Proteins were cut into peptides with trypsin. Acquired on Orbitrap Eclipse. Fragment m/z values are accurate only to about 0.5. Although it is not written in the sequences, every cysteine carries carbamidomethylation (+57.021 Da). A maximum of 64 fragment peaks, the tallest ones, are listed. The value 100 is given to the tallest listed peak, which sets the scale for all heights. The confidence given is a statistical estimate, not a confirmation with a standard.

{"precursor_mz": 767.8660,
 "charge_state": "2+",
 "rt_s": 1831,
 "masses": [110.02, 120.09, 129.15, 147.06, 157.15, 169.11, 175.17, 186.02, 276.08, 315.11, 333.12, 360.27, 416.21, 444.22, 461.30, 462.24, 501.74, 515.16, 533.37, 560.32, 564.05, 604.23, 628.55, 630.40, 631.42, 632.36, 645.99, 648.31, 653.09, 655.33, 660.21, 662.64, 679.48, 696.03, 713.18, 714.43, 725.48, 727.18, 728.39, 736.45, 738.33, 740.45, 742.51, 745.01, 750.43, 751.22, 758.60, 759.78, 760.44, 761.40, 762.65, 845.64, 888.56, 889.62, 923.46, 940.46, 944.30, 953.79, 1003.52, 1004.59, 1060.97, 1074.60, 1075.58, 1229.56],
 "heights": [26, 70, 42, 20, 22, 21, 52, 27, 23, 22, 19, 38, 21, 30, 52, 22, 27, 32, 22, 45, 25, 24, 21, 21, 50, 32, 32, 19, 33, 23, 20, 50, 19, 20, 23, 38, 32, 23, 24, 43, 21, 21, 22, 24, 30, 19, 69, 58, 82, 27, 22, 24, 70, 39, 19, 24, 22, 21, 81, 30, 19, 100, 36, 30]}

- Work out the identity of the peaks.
  175.17 y1 | 360.27 y3 | 560.32 y5 | 631.42 y6 | 760.44 y7 | 888.56 y8 | 1003.52 y9 | 1074.60 y10 | 129.15 b2 | 276.08 b3 | 333.12 b4 | 157.15 y1-H2O | 444.22 b5-NH3 | 461.30 y4 or b5 | 630.40 y12(2+) or b7-NH3 | 758.60 prec-H2O(2+) | 120.09 F immonium | 761.40 y7 13C | 889.62 y8 13C | 1004.59 y9 13C | 1075.58 y10 13C

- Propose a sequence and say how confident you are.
  AGFGQADQEAVTGQR
Probability correct: 99%
Also possible: -

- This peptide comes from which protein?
  60S ribosomal export protein NMD3 (TGRH88_056090, A0A7J6JYA5), residues 391 to 405.

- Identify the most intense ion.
  The peak at m/z 1074.60 belongs to y10, i.e. the last 10 residues (ADQEAVTGQR), charge 1+.

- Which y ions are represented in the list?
  y1, y3, y5, y6, y7, y8, y9 and y10.